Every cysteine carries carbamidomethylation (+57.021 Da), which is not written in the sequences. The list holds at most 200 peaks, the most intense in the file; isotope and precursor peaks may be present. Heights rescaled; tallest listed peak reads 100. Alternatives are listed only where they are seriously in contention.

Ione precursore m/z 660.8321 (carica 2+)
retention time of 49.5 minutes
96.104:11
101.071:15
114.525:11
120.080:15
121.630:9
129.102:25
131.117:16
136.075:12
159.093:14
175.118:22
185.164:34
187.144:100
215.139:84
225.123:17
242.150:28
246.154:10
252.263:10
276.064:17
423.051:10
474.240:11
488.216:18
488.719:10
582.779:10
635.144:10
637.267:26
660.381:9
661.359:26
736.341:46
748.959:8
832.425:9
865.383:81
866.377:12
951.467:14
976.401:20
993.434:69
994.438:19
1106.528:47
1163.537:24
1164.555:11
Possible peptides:
1. TLLQEVM(+31.99)NNAR, very likely
PTMs: dioxidation on M7; Molecular formula: C53H93N17O20S; Backbone bonds with an ion: 8 of 10; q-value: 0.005; Taxon: Aspergillus brasiliensis; Precursor neutral mass: 1319.650 Da
Peak labels: [(101.07, "imm. Q"), (175.12, "y1"), (187.14, "a2"), (215.14, "b2"), (242.15, "int LQ"), (246.15, "y2"), (474.24, "y4"), (488.22, "y8-H2O++"), (488.72, "y8-H2O++ isotope"), (637.27, "y5"), (736.34, "y6"), (865.38, "y7"), (976.40, "y8-NH3"), (993.43, "y8"), (994.44, "y8 isotope"), (1106.53, "y9")]

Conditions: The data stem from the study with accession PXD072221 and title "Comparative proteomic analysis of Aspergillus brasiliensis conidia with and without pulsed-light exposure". Origin (species): Aspergillus brasiliensis CBS 101740. Sample conditions: strain: CBS 101740; material: conidia; treatment: untreated control; dose: 0 J/cm2. Digest: trypsin. Mass spectrometer: Q Exactive HF.